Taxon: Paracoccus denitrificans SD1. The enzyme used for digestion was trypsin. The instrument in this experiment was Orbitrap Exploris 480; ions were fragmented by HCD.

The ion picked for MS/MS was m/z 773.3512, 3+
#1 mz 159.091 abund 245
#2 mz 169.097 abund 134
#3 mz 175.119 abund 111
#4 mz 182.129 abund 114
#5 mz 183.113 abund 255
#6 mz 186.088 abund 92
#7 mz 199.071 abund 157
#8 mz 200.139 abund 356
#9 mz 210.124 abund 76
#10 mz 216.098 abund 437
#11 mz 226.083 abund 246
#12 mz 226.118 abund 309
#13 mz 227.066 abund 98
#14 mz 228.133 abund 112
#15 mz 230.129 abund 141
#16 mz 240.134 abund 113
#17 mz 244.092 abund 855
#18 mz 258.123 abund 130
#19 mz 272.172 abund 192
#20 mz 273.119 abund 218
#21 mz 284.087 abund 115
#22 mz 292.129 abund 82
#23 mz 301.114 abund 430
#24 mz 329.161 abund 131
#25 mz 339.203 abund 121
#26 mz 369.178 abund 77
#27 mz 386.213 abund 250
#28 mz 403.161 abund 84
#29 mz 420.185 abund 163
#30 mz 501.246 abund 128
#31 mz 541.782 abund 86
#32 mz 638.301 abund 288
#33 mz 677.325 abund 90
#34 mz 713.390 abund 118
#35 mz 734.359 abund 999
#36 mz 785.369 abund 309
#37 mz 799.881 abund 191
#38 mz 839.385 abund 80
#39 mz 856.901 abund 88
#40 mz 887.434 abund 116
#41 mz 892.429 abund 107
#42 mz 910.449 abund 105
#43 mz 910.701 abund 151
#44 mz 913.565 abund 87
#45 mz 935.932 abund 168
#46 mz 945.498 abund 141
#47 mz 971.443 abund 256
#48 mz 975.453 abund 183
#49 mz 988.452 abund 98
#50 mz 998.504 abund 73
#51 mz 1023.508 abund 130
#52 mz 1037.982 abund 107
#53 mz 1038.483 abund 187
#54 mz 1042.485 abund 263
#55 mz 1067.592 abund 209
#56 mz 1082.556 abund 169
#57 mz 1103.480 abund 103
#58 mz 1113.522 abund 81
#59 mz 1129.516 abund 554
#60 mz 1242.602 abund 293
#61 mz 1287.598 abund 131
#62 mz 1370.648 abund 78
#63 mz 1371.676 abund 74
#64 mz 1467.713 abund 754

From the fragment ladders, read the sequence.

A neutral mass of 2317.032 Da follows from the precursor at m/z 773.3512 with charge 3+.

y-ion ladder, read starting at the C-terminus, from H2O plus a proton (19.018):
y1 175.119: +156.101 = R
y2 272.172: +97.053 = P
y3 386.213: +114.041 = N
y4 501.246: +115.033 = D
y5 638.301: +137.055 = H
y6 785.369: +147.068 = F
y7 971.443: +186.074 = W
y8 1042.485: +71.042 = A
y9 1129.516: +87.031 = S
y10 1242.602: +113.086 = L/I
y11 1370.648: +128.046 = Q
y12 1467.713: +97.065 = P
Delta mass, final y ion to intact peptide (MH+): 850.33 = residues left unassigned

b series, read from the N-terminus, starting from a proton (1.007):
b2 244.092: +243.085 = possibly D + Q, or E + N, or G + W
b3 301.114: +57.022 = G

Joining the ladders at b 301.114 and y 1467.713: 550.22 = residues left unassigned

From these steps alone: [243.085 Da]G[550.22 Da]PQLSAWFHDNPR. Leu and Ile weigh the same, so both are written L.

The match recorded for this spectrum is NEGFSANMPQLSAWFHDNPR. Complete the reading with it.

NE accounts for the 243.085 gap (calc. 243.086).
FSANM accounts for the 550.22 gap (calc. 550.221).
Its calculated mass is 2317.033 Da, and the precursor gives 2317.032.

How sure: 0.99
Annotation: y(12)++ at 734.36, b(2) at 244.09, y(12) at 1467.71, y(9) at 1129.52, a(2) at 216.10, b(3) at 301.11, internal PQ at 226.12, y(6) at 785.37, y(10) at 1242.60, y(5) at 638.30, y(8) at 1042.49, y(7) at 971.44, y(3) at 386.21, b(2)-H2O at 226.08, imm W at 159.09, a(3) at 273.12, y(2) at 272.17, y(13)++ at 799.88, y(18)++ isotope at 1038.48, y(16)++ at 935.93, internal FSAN at 420.19, internal AW-CO at 230.13, internal AW at 258.12, y(4) at 501.25, internal PQL at 339.20, b(3)-NH3 at 284.09, y(1) at 175.12, y(15)++ at 892.43, y(18)++ at 1037.98, b(2)-NH3 at 227.07, internal AN at 186.09, y(11)-NH3++ at 677.33, y(14)++ at 856.90, internal GFS at 292.13, y(11) at 1370.65